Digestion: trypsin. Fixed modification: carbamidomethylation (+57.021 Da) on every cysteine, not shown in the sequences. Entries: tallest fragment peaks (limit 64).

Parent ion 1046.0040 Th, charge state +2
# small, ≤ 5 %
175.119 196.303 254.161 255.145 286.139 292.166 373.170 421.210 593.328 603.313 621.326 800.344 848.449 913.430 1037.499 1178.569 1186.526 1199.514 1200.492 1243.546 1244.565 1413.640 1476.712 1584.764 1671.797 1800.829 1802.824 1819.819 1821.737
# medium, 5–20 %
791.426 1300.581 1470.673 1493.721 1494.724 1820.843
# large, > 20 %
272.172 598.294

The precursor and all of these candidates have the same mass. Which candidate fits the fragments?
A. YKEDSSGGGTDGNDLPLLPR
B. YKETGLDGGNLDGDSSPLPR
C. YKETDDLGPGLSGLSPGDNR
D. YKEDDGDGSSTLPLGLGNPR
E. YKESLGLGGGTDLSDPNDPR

E, peptide YKESLGLGGGTDLSDPNDPR. Match counts for b and y ions: 5 for A, 5 for B, 4 for C, 5 for D and 18 for E.

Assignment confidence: near certain, 99%
Identified fragments:
175.119: y1
272.172: y2
598.294: y5
800.344: y7
913.430: y8
1186.526: y11
1243.546: y12
1300.581: y13
1413.640: y14
1470.673: y15
292.166: b2
421.210: b3
621.326: b5
791.426: b7
848.449: b8
1178.569: b12
1493.721: b15
1819.819: b18
254.161: y2-18
255.145: y2-17
603.313: b5-18
1476.712: b15-17
1802.824: b18-17
593.328: a5
1037.499: precursor-17^2
1494.724: b15+i